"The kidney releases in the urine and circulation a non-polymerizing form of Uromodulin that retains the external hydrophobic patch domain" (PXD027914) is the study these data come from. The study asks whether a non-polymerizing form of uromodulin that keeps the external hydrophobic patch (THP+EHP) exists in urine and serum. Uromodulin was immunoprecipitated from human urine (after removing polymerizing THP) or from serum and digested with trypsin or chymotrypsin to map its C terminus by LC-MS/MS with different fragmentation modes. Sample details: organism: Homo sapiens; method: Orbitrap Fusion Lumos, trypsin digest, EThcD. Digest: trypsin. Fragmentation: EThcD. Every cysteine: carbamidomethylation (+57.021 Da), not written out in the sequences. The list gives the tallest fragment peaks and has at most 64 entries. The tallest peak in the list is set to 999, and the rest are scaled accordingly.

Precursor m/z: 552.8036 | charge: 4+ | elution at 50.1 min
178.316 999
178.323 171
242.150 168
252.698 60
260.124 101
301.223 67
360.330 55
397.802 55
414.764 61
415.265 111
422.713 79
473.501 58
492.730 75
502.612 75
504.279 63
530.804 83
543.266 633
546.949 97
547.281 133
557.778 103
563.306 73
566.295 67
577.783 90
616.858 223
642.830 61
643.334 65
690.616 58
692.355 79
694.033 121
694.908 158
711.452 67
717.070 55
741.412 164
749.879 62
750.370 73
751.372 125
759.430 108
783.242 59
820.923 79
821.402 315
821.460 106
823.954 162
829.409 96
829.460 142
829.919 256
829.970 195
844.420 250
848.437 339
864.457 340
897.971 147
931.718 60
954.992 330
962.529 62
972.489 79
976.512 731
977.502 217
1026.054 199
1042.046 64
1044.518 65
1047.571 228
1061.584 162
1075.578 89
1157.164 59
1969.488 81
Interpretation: IGINAPKDVAVHREEIYQR (99%)
Theoretical neutral mass: 2207.1811 Da | Mass error: +1.9 ppm | Explained intensity: 23% | Bonds covered: 10 of 18 | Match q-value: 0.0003 | Measured neutral mass: 2207.185 Da | Residues whose order the peaks leave open: I1-I3, A5-K7, D8-V9, A10-V11, I16-Q18
Fragment annotation: 563.306 (z4), 692.355 (z5), 977.502 (z7), 557.778 (z8(2+)), 642.830 (z10(2+)), 749.879 (z12(2+)), 897.971 (z15(2+)), 954.992 (z16(2+)), 301.223 (c3), 415.265 (c4), 711.452 (c7), 616.858 (c12(2+)), 694.908 (c13(2+)), 759.430 (c14(2+)), 823.954 (c15(2+)), 1026.054 (c18(2+)), 962.529 (b10-17), 643.334 (z10(2+) isotope)